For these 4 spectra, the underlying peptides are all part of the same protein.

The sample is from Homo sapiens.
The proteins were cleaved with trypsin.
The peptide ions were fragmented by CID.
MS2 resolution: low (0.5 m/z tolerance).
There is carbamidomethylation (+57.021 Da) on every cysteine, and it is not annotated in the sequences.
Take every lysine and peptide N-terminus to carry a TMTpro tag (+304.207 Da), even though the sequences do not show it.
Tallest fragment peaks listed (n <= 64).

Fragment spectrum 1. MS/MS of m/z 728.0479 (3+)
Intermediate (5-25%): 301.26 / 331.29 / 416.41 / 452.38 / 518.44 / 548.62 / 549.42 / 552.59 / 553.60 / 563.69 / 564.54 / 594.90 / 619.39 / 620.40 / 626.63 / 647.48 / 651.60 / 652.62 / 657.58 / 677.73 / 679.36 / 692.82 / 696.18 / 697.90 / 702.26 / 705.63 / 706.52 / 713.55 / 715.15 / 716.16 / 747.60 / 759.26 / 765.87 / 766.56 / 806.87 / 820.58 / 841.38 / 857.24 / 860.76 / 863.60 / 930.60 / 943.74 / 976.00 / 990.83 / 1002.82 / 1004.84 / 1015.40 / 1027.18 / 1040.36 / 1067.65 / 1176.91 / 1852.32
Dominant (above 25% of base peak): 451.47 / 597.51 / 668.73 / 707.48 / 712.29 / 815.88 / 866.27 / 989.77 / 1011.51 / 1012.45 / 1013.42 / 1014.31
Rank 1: NVTQIEPFCLETDRR, probability 99%
What each peak is:
331.29 → y2
518.44 → b2
597.51 → y9²⁺
619.39 → b3
747.60 → b4
860.76 → b5
989.77 → b6
990.83 → b6 iso1
1004.84 → b14²⁺

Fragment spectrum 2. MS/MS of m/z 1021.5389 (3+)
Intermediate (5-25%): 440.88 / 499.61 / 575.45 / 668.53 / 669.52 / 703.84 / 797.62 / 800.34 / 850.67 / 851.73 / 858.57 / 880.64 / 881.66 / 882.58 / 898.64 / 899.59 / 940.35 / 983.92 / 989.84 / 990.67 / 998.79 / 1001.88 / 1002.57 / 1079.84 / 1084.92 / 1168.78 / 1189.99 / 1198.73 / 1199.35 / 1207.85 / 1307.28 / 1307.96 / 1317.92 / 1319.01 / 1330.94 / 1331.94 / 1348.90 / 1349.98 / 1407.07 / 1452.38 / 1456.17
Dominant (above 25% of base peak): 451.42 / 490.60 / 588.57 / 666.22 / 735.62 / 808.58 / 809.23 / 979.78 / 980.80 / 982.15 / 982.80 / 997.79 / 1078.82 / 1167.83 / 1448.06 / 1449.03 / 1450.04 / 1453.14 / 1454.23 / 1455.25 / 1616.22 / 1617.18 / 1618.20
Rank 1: TFDETVSTYVPLAQQVEDFHK, probability 99%
What each peak is:
451.42 → y1
490.60 → y5²⁺
499.61 → b6²⁺
588.57 → y2
668.53 → b3
669.52 → b3 iso1
703.84 → y9²⁺
735.62 → y3
797.62 → b4
808.58 → y11²⁺
850.67 → y4
880.64 → b5-H2O
898.64 → b5
979.78 → y5
980.80 → y5 iso1
997.79 → b6
998.79 → b6 iso1
1078.82 → y6
1079.84 → y6 iso1
1167.83 → b8-H2O
1168.78 → b8-H2O iso1
1317.92 → y8-NH3
1319.01 → y8-NH3 iso1
1330.94 → b9-H2O
1331.94 → b9-H2O iso1
1348.90 → b9
1349.98 → b9 iso1
1448.06 → b10
1616.22 → y11

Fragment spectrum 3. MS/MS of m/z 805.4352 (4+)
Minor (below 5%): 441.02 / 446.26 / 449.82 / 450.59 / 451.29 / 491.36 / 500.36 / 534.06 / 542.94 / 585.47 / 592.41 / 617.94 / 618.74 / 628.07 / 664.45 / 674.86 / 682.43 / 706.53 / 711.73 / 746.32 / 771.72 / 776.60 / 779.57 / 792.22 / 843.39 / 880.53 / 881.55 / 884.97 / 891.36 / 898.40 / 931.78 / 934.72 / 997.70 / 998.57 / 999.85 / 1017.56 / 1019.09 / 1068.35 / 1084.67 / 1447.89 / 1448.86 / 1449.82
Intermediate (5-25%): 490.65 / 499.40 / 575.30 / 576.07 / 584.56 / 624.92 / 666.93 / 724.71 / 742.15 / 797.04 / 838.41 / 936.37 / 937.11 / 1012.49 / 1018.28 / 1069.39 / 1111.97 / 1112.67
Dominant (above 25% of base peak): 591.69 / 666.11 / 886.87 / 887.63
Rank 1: TFDETVSTYVPLAQQVEDFHKR, probability 99%
What each peak is:
499.40 → b6²⁺
591.69 → y12³⁺
724.71 → b10²⁺
880.53 → b5-H2O
881.55 → b5-H2O iso1
886.87 → y12²⁺
898.40 → b5
936.37 → y13²⁺
997.70 → b6
998.57 → b6 iso1
1017.56 → y14²⁺
1068.35 → y15²⁺
1084.67 → b7
1447.89 → b10
1448.86 → b10 iso1

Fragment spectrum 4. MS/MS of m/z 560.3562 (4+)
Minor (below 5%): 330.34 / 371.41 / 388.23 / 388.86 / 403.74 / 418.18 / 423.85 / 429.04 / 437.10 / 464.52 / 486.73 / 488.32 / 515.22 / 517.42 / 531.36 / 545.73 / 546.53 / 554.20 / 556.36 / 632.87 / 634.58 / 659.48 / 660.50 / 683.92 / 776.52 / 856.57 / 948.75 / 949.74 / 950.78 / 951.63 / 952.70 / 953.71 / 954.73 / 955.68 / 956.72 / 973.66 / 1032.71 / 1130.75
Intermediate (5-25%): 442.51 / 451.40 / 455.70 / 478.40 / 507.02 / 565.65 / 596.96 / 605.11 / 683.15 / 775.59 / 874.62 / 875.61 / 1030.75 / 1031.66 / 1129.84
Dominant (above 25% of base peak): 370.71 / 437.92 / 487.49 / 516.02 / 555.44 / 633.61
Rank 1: ILEDVVGVPEKK, probability 99%
What each peak is:
437.92 → b5²⁺
442.51 → y2²⁺
451.40 → y1
478.40 → b6-H2O²⁺
487.49 → b6²⁺
516.02 → b7²⁺
555.44 → y4²⁺
565.65 → b8²⁺
633.61 → y6²⁺
683.15 → y7²⁺
775.59 → b4
776.52 → b4 iso1
874.62 → b5
875.61 → b5 iso1
973.66 → b6
1030.75 → b7
1031.66 → b7 iso1
1129.84 → b8
1130.75 → b8 iso1

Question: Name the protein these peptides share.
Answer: Targeting protein for Xklp2 (TPX2, Q9ULW0).

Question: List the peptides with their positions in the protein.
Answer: TFDETVSTYVPLAQQVEDFHK (316-336), TFDETVSTYVPLAQQVEDFHKR (316-337), ILEDVVGVPEKK (466-477), NVTQIEPFCLETDRR (586-600).

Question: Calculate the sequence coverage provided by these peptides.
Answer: Coverage by residue: 49 of 747 (7%).